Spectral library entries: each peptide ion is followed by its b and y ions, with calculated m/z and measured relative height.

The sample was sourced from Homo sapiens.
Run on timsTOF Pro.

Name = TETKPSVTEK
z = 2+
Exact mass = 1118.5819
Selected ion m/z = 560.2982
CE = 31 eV
       mass/charge relative abundance         assignment
--------------------------------------------------------
           231.098                 93                 b2
           276.155                 13                 y2
           332.145                 56                 b3
           377.203                149                 y3
           460.240                 57                 b4
           476.271                 56                 y4
           557.293                 26                 b5
           563.304                 39                 y5
           644.325                 31                 b6
           660.356                999                 y6
           743.393                 79                 b7
           788.451                146                 y7
           844.441                 25                 b8
           889.499                240                 y8
           973.484                 16                 b9
          1018.542                 31                 y9
$$$$

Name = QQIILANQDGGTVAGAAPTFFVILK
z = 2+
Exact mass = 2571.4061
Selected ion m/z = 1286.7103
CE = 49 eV
       mass/charge relative abundance         assignment
--------------------------------------------------------
           370.208                281                 b3
           472.349                651                 y4
           483.293                999                 b4
           596.377                831                 b5
           619.418                112                 y5
           667.414                640                 b6
           909.515                112                 b8
           964.587                561                 y8
          1024.542                528                 b9
          1035.624                539                 y9
          1106.661                348                y10
          1234.719                550                y12
          1239.633                247                b12
          1333.788                123                y13
          1608.834                685                b17
          1663.905                573                y17
$$$$

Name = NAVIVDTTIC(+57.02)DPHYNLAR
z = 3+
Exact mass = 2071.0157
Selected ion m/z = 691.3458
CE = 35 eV
       mass/charge relative abundance         assignment
--------------------------------------------------------
           246.156                493                 y2
           285.156                506                 b3
           359.240                375                 y3
           387.206                395               y6^2
           398.240                569                 b4
           435.733                465               y7^2
           473.283                173                 y4
           573.261                486               y9^2
           629.803                513              y10^2
           636.346                583                 y5
           680.327                666              y11^2
           713.383                389                 b7
           730.851                340              y12^2
           773.405                347                 y6
           788.365                506              y13^2
           837.899                451              y14^2
           870.458                999                 y7
           894.441                250              y15^2
           943.975                618              y16^2
           985.485                243                 y8
          1145.516                576                 y9
          1258.600                 76                y10
          1359.647                243                y11
$$$$